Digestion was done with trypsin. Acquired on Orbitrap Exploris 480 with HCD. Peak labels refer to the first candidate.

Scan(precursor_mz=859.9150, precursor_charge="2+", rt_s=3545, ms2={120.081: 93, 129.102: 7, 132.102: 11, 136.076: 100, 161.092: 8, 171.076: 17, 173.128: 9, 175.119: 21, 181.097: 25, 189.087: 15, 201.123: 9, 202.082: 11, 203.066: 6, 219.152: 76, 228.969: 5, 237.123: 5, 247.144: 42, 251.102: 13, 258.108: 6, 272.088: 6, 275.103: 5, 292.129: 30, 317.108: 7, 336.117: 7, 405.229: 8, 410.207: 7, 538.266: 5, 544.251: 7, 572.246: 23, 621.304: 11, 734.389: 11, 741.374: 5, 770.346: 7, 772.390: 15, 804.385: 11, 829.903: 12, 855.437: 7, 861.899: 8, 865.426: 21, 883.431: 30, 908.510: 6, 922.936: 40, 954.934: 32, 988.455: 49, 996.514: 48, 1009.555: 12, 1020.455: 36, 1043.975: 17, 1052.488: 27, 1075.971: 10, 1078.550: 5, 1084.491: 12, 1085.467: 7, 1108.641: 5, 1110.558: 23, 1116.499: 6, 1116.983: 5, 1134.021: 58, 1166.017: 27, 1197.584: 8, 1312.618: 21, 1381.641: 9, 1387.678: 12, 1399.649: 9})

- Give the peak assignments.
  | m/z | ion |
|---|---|
| 132.102 | y1 |
| 136.076 | imm Y |
| 201.123 | y2-H2O |
| 251.102 | a2 |
| 317.108 | NSD internal |
| 336.117 | b3 |
| 544.251 | a5 |
| 572.246 | b5 |
| 770.346 | b7 |
| 855.437 | a8 |
| 865.426 | b8-H2O |
| 883.431 | b8 |
| 996.514 | b9 |
| 1110.558 | b10 |
| 1197.584 | b11 |
| 1312.618 | b12 |
| 1381.641 | b13-H2O |
| 1399.649 | b13 |

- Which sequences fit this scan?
  DYGVHPTLINSDSTSL (confident)
Another precursor seems to contribute: FVYQMGEDRPM(+15.99)ENVMLSEVMR (3+, m/z 859.72): y1 175.119, b2 247.144, y3 405.229, b3 410.207, b4 538.266, y5 621.304, y6 734.389